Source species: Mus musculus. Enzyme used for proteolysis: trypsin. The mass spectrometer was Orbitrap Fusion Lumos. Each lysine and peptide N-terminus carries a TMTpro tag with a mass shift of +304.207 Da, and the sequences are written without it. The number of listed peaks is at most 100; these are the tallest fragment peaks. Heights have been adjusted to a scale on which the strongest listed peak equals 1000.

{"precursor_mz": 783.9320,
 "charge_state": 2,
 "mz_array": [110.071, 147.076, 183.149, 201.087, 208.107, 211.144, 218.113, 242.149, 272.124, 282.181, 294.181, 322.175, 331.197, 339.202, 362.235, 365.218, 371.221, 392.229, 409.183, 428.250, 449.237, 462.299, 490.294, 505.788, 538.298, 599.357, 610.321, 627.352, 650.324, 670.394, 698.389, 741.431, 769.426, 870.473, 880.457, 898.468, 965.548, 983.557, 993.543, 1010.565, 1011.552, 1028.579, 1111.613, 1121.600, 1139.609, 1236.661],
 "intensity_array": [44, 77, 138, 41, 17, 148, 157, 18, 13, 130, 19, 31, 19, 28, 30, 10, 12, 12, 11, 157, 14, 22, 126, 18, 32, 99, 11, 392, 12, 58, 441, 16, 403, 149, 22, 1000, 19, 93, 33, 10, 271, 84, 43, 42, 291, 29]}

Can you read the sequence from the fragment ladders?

Converting the precursor at m/z 783.9320 (2+) to neutral mass gives 1565.849 Da.

y ions: C-terminus first, starting mass water plus a proton (19.018):
y1 147.076: +128.058 = Q
y2 218.113: +71.037 = A
y3 331.197: +113.084 = L/I
y4 428.250: +97.053 = P
End of the y ladder to MH+: 1138.61 = a stretch of undetermined residues

b series | from N-terminus | start H+ (1.007):
b1 362.235: +361.228 = G with the terminal +304.21
b2 490.294: +128.059 = Q
b3 627.352: +137.058 = H
b4 698.389: +71.037 = A
b5 769.426: +71.037 = A
b6 898.468: +129.042 = E
b7 1011.552: +113.084 = L/I
b8 1139.609: +128.057 = Q
b9 1236.661: +97.052 = P
Delta (MH+ - H2O - last b): 312.19 = perhaps R + R

Match = GQHAAEIQPLAQ, mass (calc.) = 1565.849 Da. These steps cannot tell L from I.

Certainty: 0.99
What each peak is:
* 147.076 = y1 +Q
* 218.113 = y2 +A
* 331.197 = y3 +L
* 428.250 = y4 +P
* 362.235 = b1 +G
* 490.294 = b2 +Q
* 627.352 = b3 +H
* 698.389 = b4 +A
* 769.426 = b5 +A
* 898.468 = b6 +E
* 1011.552 = b7 +I
* 1139.609 = b8 +Q
* 1236.661 = b9 +P
* 201.087 = y2-NH3
* 610.321 = b3-NH3
* 880.457 = b6-H2O
* 993.543 = b7-H2O
* 1121.600 = b8-H2O
* 462.299 = a2
* 599.357 = a3
* 670.394 = a4
* 741.431 = a5
* 870.473 = a6
* 983.557 = a7
* 1111.613 = a8
* 183.149 = internal PL-CO
* 211.144 = internal PL
* 242.149 = internal IQ
* 272.124 = internal AAE
* 282.181 = internal PLA
* 339.202 = internal IQP
* 409.183 = internal HAAE
* 110.071 = imm. H